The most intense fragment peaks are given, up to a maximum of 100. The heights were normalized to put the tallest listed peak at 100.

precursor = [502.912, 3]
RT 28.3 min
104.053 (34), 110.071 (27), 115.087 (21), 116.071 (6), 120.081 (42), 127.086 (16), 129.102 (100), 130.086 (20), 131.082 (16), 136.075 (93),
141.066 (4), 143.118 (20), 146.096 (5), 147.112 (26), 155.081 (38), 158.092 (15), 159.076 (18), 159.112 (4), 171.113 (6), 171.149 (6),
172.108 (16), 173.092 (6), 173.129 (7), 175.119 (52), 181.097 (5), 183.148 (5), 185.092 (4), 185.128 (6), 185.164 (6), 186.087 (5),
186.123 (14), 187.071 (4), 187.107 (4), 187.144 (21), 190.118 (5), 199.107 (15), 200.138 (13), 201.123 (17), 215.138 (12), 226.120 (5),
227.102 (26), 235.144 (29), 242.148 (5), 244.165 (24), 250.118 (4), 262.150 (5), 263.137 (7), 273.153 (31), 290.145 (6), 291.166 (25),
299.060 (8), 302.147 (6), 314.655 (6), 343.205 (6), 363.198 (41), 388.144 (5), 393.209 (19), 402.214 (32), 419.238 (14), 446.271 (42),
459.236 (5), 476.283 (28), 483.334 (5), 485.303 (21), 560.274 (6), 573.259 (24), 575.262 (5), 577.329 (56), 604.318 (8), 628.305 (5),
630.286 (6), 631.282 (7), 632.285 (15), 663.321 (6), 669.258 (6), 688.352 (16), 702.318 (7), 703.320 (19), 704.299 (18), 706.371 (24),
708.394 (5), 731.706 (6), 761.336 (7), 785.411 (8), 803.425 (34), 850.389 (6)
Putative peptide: GKNASDMPETITSR (almost certain)
Theoretical neutral mass: 1505.7144 Da
Matched intensity: 30%
Backbone bonds with an ion: 9 of 13
From protein: Signal peptide peptidase (HM13, Q8TCT9)
Location: 60-73
Organism: Homo sapiens
Neutral mass: 1505.714 Da
Order not shown by the fragments: G1-K2, N3-D6
Peak annotations:
m/z 104.053: imm(M)
m/z 158.092: y1-NH3
m/z 175.119: y1
m/z 186.123: b2
m/z 262.150: y2
m/z 363.198: y3
m/z 388.144: internal-NASD
m/z 393.209: y7-H2O++
m/z 402.214: y7++
m/z 476.283: y4
m/z 573.259: b6
m/z 577.329: y5
m/z 688.352: y6-H2O
m/z 704.299: b7
m/z 706.371: y6
m/z 785.411: y7-H2O
m/z 803.425: y7

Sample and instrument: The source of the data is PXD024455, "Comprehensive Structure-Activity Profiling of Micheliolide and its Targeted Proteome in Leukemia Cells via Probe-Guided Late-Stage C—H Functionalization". Organism: Homo sapiens. Sample conditions: strain: M9-ENL1; material: cell lysate; extract: neutravidin pull-down with biotinylated micheliolide probe. The protease here was trypsin. Data were collected with HCD fragmentation on Q Exactive Plus.